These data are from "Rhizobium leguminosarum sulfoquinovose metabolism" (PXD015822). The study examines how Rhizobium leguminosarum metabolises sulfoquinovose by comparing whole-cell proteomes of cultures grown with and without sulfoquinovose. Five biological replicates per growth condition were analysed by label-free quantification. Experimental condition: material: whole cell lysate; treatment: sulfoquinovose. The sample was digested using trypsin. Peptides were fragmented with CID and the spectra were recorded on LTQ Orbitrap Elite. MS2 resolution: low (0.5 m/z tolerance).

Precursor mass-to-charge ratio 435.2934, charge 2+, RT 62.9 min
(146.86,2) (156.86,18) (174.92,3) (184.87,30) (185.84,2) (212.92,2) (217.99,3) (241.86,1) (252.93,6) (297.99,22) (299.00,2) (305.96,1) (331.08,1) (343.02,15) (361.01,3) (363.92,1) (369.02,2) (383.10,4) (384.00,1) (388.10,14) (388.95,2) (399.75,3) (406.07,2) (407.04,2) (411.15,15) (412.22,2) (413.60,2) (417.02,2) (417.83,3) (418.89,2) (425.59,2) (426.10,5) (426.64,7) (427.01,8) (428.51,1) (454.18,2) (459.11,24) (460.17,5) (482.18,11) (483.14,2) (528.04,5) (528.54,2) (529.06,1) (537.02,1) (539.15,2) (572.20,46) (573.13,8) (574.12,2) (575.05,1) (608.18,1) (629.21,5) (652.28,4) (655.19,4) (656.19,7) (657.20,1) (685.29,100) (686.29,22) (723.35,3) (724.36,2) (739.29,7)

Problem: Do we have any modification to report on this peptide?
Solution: No, none to report.

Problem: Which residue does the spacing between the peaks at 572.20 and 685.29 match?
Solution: For a gap of 113.09, the match is leucine or isoleucine (L/I), with residue mass 113.08.

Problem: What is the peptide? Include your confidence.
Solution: ALLLAGLAK (confidence 99%)

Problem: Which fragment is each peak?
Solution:
156.86: a2
184.87: b2
217.99: y2
297.99: b3
343.02: y7++
388.10: y4
388.95: y4 M+1
399.75: y8++
411.15: b4
412.22: b4 M+1
426.10: prec-H2O++
459.11: y5
460.17: y5 M+1
482.18: b5
483.14: b5 M+1
572.20: y6
573.13: y6 M+1
652.28: b7
685.29: y7
686.29: y7 M+1
723.35: b8

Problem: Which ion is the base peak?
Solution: The peak at m/z 685.29 is the ion y7, which here means the last 7 residues (LLAGLAK), charge 1+.